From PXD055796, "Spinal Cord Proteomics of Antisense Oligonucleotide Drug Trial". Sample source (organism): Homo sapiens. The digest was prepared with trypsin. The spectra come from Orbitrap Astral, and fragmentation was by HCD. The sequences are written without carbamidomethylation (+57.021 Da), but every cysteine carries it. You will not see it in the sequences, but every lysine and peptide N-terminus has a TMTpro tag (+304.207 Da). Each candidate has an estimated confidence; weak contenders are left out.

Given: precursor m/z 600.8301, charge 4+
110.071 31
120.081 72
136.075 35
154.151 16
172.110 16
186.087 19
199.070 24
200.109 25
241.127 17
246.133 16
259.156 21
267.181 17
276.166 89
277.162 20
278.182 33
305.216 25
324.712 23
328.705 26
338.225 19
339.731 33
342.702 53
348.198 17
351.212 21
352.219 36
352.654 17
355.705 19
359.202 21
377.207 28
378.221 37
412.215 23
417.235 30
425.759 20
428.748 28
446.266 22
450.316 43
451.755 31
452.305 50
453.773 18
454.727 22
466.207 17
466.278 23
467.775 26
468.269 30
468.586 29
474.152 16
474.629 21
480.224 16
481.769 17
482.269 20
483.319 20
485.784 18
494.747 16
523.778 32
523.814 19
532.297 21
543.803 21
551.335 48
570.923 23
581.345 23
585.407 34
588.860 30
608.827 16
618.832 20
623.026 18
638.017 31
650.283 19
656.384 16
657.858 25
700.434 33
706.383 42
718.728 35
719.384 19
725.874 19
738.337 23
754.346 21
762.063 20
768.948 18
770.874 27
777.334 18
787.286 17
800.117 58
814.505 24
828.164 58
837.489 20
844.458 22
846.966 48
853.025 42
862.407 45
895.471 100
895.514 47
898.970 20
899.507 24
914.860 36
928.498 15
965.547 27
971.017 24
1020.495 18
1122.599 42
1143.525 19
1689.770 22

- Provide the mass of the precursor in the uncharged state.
  In daltons, 2399.291, from (m/z − 1.00728) × 4.

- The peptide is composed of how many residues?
  Number of residues: 18.

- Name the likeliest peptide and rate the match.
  {"LHEAFSPVSYQHDLALLR": 0.99}

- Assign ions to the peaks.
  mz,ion
585.407,y5
700.434,y6
837.489,y7
965.547,y8
657.858,y11++
706.383,y12++
278.182,b2++
342.702,b3++
378.221,b4++
451.755,b5++
543.803,b7++
110.071,immonium H
120.081,immonium F
136.075,immonium Y

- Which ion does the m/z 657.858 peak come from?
  m/z: 657.858 | Ion: y11++ | Description: the last 11 residues (VSYQHDLALLR), charge 2+

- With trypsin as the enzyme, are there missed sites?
  Missed sites: 0.

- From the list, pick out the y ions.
  y5, y6, y7, y8, y11 and y12.